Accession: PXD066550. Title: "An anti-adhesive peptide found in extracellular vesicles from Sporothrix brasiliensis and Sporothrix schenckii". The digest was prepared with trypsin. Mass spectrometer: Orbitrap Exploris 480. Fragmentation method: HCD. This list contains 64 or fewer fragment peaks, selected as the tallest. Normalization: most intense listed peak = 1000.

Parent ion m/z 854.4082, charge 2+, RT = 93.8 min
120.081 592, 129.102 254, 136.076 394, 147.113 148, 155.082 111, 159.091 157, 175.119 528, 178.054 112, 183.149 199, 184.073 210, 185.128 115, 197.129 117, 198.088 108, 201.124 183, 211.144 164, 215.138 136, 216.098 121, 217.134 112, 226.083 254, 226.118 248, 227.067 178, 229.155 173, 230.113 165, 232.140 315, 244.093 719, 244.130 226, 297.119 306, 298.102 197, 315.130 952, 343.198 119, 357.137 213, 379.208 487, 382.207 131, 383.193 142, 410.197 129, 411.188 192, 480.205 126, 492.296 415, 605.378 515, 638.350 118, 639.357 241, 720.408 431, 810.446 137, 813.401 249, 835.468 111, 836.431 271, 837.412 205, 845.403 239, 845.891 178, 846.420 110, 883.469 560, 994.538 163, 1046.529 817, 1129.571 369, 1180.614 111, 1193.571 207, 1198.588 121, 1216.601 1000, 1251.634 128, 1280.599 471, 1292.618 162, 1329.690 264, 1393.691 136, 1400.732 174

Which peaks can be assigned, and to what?
immonium F = 120.081; immonium Y = 136.076; y1 = 175.119; internal AL = 185.128; internal LS = 201.124; a2 = 216.098; b2-H2O = 226.083; b2-NH3 = 227.067; y2 = 232.140; b2 = 244.093; b3-H2O = 297.119; b3-NH3 = 298.102; b3 = 315.130; y3 = 379.208; b4-H2O = 410.197; b4-NH3 = 411.188; y4 = 492.296; y5 = 605.378; y6 = 720.408; p-H2O^2 = 845.403; p-NH3^2 = 845.891; y7 = 883.469; y8 = 1046.529; y9-CH4SO = 1129.571; y9 = 1193.571; y10-CH4SO = 1216.601; y10 = 1280.599; y11-CH4SO = 1329.690; y11 = 1393.691; y12-CH4SO = 1400.732

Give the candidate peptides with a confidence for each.
QDALSM[Oxidation]YYDIIFGR
Match confidence: 0.99
Runners-up: n/a

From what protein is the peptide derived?
Fatty acid synthase subunit alpha (FAS1_1, A0ABP0B1I3, Sporothrix eucalyptigena), residues 406 to 419; number of other genes with the same peptide: 2.

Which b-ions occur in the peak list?
b2 and b3.

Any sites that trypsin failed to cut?
No, none.